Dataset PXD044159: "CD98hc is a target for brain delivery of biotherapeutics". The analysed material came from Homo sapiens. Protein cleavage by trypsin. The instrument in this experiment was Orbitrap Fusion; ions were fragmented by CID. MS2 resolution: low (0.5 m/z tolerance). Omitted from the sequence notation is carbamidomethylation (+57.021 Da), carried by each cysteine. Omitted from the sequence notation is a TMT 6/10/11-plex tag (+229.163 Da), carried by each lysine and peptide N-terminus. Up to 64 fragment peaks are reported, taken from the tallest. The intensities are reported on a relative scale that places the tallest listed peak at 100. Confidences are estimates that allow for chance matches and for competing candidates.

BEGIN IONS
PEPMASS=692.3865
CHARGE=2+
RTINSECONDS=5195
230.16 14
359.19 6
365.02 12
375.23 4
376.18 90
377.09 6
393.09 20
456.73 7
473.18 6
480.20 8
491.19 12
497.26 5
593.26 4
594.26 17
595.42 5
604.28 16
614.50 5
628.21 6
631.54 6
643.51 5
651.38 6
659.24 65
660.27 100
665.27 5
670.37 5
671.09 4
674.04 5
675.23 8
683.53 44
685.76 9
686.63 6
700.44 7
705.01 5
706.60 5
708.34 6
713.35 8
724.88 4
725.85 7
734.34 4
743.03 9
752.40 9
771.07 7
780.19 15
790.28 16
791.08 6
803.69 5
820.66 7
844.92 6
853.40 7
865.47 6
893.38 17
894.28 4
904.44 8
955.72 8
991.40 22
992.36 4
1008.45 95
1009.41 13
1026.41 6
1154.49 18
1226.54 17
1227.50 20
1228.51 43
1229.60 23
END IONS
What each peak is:
  376.18 y1
  491.19 y2
  604.28 y3
  790.28 y4
  904.44 y5
  991.40 y6
  393.09 b1
  480.20 b2
  594.26 b3
  780.19 b4
  893.38 b5
  1008.45 b6
  359.19 y1-NH3
  473.18 y2-H2O
  365.02 a1
  865.47 a5
  683.53 prec-H2O++
  377.09 y1 isotope
  595.42 b3 isotope
  894.28 b5 isotope
  992.36 y6 isotope
  1009.41 b6 isotope
Matches:
* YSNWLDK, very high, 99%
Mods: only the fixed ones; Chemical formula: C59[13C]8H100N12[15N]2O17; Theoretical neutral mass: 1382.7600 Da; Error: -1.1 ppm; Cleavages seen: 6 of 6; Protein match: ATP-dependent translocase ABCB1 (ABCB1, P08183)